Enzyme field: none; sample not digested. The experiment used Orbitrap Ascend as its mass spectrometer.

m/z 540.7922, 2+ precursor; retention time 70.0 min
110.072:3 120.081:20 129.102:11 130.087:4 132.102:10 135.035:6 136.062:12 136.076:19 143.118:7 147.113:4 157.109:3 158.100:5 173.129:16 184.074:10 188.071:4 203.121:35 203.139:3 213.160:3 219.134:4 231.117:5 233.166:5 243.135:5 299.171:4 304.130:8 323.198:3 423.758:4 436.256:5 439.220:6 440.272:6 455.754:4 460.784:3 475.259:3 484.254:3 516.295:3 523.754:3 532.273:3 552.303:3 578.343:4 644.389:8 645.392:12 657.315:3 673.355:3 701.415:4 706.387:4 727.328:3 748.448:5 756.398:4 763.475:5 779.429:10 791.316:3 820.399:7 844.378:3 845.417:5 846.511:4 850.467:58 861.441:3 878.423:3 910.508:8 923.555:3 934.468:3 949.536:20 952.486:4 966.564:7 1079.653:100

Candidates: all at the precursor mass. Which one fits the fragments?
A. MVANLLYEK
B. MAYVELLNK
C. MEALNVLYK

It is A, MVANLLYEK. b and y ion matches: 8 for A, 3 for B and 3 for C.

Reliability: near certain
Peak assignments:
  147.11 y1+
  439.22 y3+
  552.30 y4+
  779.43 y6+
  850.47 y7+
  949.54 y8+
  231.12 b2+
  934.47 b8+
  129.10 y1-H2O+
  130.09 y1-NH3+
  203.12 a2+
  532.27 precursor-NH3++
  299.17 internal-ANL
  136.08 imm Y